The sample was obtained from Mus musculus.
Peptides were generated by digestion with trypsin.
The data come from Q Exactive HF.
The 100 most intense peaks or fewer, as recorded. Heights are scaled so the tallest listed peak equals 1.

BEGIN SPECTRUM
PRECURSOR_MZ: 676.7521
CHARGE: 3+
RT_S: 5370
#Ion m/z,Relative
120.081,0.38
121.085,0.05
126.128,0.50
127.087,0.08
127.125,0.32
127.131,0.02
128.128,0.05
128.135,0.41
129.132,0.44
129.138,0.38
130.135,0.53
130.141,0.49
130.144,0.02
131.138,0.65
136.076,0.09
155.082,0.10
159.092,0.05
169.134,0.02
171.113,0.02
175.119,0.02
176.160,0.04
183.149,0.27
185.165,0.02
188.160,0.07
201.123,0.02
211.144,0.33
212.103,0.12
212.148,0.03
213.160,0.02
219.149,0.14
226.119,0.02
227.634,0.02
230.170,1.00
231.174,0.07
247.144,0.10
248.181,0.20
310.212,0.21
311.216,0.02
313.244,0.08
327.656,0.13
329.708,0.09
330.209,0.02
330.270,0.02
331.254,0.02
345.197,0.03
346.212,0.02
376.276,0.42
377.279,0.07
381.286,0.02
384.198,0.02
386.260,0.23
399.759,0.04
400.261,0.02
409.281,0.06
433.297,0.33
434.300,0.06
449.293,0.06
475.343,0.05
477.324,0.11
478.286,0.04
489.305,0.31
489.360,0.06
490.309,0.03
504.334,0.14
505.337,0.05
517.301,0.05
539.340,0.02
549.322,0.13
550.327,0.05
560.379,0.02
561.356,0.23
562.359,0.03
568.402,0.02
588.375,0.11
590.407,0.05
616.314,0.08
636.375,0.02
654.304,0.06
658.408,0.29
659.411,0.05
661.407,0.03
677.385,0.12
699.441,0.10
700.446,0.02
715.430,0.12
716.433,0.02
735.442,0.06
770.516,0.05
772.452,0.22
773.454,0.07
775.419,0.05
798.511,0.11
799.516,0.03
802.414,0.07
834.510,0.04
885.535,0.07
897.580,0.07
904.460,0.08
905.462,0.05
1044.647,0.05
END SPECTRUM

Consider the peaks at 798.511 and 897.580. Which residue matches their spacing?
The separation is 99.069, consistent with valine (V) at residue mass 99.068.

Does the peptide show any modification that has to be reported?
Yes. To be listed: a TMT 6/10/11-plex tag on K2 and a TMT 6/10/11-plex tag on K16.

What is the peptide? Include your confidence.
  MK[+229.1629]PLVVFVLGGPGAGK[+229.1629] (99%)

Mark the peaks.
376.276: y(1) +K[+229.1629] | 433.297: y(2) +G | 504.334: y(3) +A | 561.356: y(4) +G | 658.408: y(5) +P | 329.708: y(5)++ | 715.430: y(6) +G | 772.452: y(7) +G | 885.535: y(8) +L | 489.305: b(2) +MK[+229.1629] | 699.441: b(4) +PL | 798.511: b(5) +V | 399.759: b(5)++ | 897.580: b(6) +V | 449.293: b(6)++ | 1044.647: b(7) +F | 770.516: a(5) | 212.103: GGP internal | 226.119: PGA internal | 310.212: PLV internal | 346.212: VVF internal | 409.281: PLVV internal | 568.402: K[+229.1629]PL internal | 120.081: immonium F | 230.170: cleaved tag | 126.128: reporter ion | 127.125: reporter ion | 127.131: reporter ion | 128.128: reporter ion | 128.135: reporter ion | 129.132: reporter ion | 129.138: reporter ion | 130.135: reporter ion | 130.141: reporter ion | 130.144: reporter ion | 131.138: reporter ion | 121.085: immonium F iso1 | 231.174: cleaved tag iso1 | 311.216: PLV internal iso1 | 330.209: y(5)++ iso1 | 377.279: y(1) iso1 | 400.261: b(5)++ iso1 | 434.300: y(2) iso1 | 490.309: b(2) iso1 | 505.337: y(3) iso1 | 562.359: y(4) iso1 | 659.411: y(5) iso1 | 700.446: b(4) iso1 | 716.433: y(6) iso1 | 773.454: y(7) iso1 | 799.516: b(5) iso1